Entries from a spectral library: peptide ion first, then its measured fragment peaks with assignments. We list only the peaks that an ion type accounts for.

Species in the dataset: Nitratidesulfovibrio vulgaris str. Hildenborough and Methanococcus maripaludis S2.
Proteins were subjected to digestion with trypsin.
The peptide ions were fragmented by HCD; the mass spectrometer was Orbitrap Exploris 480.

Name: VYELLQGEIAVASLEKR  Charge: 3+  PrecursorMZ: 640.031
101.071|7 imm(Q) / 136.076|78 imm(Y) / 175.120|14 y1
215.140|10 internal-EL-CO / 225.124|5 internal-EL-H2O / 235.145|100 a2
242.151|15 internal-LQ / 243.134|16 internal-EL / 263.140|48 b2
265.118|6 internal-YE-CO / 293.115|23 internal-YE / 300.157|4 internal-GEI
303.214|14 y2 / 315.132|11 internal-QGE / 338.208|4 internal-ELL-H2O
355.237|4 internal-LLQ / 356.220|5 internal-ELL / 371.195|5 internal-GEIA
392.183|37 b3 / 401.746|4 y7^2 / 406.199|17 internal-YEL
428.215|10 internal-LQGE / 432.258|6 y3 / 437.264|5 y8^2
484.278|5 internal-ELLQ / 505.271|10 b4 / 519.281|5 internal-YELL
545.348|4 y4 / 586.840|17 y11^2 / 632.379|26 y5
641.864|17 y12-H2O^2 / 642.358|34 y12-NH3^2 / 650.867|30 y12^2
703.413|59 y6 / 707.410|30 y13^2 / 763.953|21 y14^2
802.481|42 y7 / 819.475|8 y15-H2O^2 / 819.970|12 y15-H2O^2 iso1
828.474|26 y15^2 / 873.519|66 y8 / 910.011|10 y16^2
986.602|35 y9 / 1115.645|9 y10 / 1172.670|53 y11
1283.701|5 y12-NH3 / 1300.726|16 y12
Probability correct: 99%

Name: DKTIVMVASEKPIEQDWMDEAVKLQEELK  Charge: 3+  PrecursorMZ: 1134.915
129.103|100 y1-H2O / 147.113|29 y1 / 215.139|19 internal-TI
226.119|29 b2-H2O / 244.131|40 b2 / 260.196|28 y2
327.168|22 b3-H2O / 345.178|43 b3 / 440.253|31 b4-H2O
458.262|61 b4 / 518.284|25 y4 / 529.335|21 a5
557.334|52 b5 / 646.342|35 y5 / 688.373|51 b6
759.431|57 y6 / 787.441|62 b7 / 809.913|25 y13^2
858.475|36 b8 / 887.526|51 y7 / 1057.611|22 y9
1074.551|24 b10 / 1101.062|43 y18^2 / 1129.240|70 parent-NH3^3
1165.102|33 y19^2 / 1165.599|59 y19^2 iso1 / 1186.659|27 y10
1273.135|30 y21^2 / 1301.678|35 y11 / 1308.664|55 y22^2
1358.190|24 y23^2 / 1415.208|23 y24-NH3^2 / 1423.718|40 y24^2
1432.723|22 y12 / 1473.243|19 y25^2
Probability correct: 99%

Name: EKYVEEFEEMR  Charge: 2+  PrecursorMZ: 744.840
102.056|2 a1 / 120.081|2 imm(F) / 136.076|8 imm(Y)
175.119|7 y1 / 235.144|7 internal-YV-CO / 240.135|57 b2-H2O
241.116|1 b2-NH3 / 258.145|15 b2 / 263.140|4 internal-YV
289.134|1 y2-NH3 / 306.160|15 y2 / 391.235|3 internal-KYV
392.181|2 internal-YVE / 393.214|2 a3 / 403.198|17 b3-H2O
406.160|2 internal-EEF / 421.209|33 b3 / 435.203|7 y3
492.283|3 a4 / 502.267|8 b4-H2O / 520.277|8 b4
564.245|8 y4 / 631.314|3 b5-H2O / 649.318|3 b5
680.318|13 y10^2 / 711.313|24 y5 / 735.832|23 parent-H2O^2
760.353|2 b6-H2O / 778.364|2 b6 / 822.345|3 y6-H2O
840.357|35 y6 / 951.388|6 y7-H2O / 969.400|86 y7
1068.469|73 y8 / 1213.522|2 y9-H2O / 1231.533|100 y9
Probability correct: 99%

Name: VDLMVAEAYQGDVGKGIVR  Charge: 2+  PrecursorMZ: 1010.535
175.119|14 y1 / 215.103|8 b2 / 229.119|5 internal-DL
245.132|7 internal-LM / 274.188|7 y2 / 328.187|76 b3
360.159|14 internal-DLM / 459.228|66 b4 / 558.298|22 b5
631.850|6 y12^2 / 696.369|9 y13^2 / 728.480|43 y7
731.886|22 y14^2 / 758.378|16 b7 / 781.422|24 y15^2
829.415|18 b8 / 843.500|12 y8 / 846.943|16 y16^2
900.528|65 y9 / 903.485|21 y17^2 / 961.007|9 y18^2
992.485|13 b9 / 1028.587|52 y10 / 1191.649|89 y11
1262.686|74 y12 / 1373.720|6 y13-H2O / 1391.731|61 y13
1445.750|6 y14-NH3 / 1462.768|100 y14 / 1561.836|32 y15
1692.885|6 y16
Probability correct: 99%

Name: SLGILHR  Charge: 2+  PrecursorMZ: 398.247
110.072|5 imm(H) / 143.119|5 internal-LG-CO / 158.093|1 y1-NH3
171.113|2 internal-LG / 173.129|76 a2 / 175.120|14 y1
201.124|12 b2 / 251.152|1 internal-LH / 258.146|9 b3
269.678|1 y4^2 / 295.151|3 y2-NH3 / 298.188|8 y5^2
312.179|7 y2 / 343.236|2 a4 / 354.730|6 y6^2
371.230|2 b4 / 389.240|2 parent-H2O^2 / 408.237|2 y3-NH3
421.258|2 internal-GILH / 425.264|25 y3 / 538.347|8 y4
578.346|5 y5-NH3 / 595.370|100 y5 / 708.450|2 y6
Probability correct: 99%